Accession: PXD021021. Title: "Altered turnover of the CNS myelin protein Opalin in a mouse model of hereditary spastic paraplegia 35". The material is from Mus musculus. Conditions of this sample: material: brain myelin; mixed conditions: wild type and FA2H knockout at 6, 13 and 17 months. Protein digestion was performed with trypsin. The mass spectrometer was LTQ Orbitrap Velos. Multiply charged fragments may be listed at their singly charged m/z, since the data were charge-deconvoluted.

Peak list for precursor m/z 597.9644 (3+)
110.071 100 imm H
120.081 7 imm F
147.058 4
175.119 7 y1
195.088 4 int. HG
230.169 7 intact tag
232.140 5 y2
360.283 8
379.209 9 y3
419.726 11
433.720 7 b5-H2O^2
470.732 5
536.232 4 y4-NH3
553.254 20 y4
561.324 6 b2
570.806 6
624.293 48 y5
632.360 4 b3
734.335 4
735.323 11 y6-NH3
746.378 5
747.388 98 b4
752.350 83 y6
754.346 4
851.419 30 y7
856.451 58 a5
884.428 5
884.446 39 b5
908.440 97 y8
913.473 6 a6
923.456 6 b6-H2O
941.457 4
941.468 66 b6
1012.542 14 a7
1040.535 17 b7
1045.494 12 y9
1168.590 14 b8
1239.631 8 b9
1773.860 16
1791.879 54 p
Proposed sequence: (+229.16)-LW(+31.99)ADHGVQAC(+71.04)FGR
Reliability: good, 90%
Alternatives: -
PTMs: a TMT 6/10/11-plex tag on the N-terminus, dioxidation on W2 and propionamide on C10
Elemental formula: C76[13C]4H119N22[15N]O22S
Mass error: -0.6 ppm
Backbone bonds with an ion: 11 of 12
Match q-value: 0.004
Protein match: Guanine nucleotide-binding protein G(i) subunit alpha-2 (Gnai2, P08752)
Position in protein: 131-143
Neutral mass: 1790.871 Da